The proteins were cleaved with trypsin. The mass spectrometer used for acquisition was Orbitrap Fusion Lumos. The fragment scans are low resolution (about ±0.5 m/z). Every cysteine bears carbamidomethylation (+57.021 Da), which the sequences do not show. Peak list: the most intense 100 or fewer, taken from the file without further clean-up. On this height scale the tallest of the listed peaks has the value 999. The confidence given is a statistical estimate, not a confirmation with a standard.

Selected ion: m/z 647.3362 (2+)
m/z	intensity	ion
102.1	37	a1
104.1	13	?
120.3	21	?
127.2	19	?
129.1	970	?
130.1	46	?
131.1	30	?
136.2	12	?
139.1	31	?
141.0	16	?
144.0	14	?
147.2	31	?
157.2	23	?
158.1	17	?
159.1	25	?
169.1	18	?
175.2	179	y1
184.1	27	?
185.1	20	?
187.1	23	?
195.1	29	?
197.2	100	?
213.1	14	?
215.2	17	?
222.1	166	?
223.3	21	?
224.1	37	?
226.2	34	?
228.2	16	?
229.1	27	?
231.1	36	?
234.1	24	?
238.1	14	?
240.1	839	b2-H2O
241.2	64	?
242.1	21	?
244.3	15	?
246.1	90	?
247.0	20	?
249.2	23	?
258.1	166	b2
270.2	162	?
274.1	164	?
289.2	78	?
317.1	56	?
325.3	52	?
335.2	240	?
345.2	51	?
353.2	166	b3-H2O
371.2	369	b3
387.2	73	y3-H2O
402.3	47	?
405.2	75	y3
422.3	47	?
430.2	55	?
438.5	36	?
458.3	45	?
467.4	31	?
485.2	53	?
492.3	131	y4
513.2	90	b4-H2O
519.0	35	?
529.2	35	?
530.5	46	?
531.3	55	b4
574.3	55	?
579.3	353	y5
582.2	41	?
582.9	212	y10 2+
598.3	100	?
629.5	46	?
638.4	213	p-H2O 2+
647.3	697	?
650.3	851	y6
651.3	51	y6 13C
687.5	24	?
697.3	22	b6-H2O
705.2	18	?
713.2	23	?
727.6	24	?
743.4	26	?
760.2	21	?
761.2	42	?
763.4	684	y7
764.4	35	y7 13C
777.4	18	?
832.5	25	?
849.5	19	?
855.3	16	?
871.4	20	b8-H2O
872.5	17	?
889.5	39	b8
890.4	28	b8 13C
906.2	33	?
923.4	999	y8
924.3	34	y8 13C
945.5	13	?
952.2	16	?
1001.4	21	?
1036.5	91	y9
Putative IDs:
  EKLCLASSVMR (99%)
Modified residues: only the fixed ones | Molecular formula: C53H96N16O17S2 | Theoretical neutral mass: 1292.6581 Da | Precursor mass error: -0.2 ppm | Intensity explained: 56% | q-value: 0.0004 | Order taken from the database: V9-M10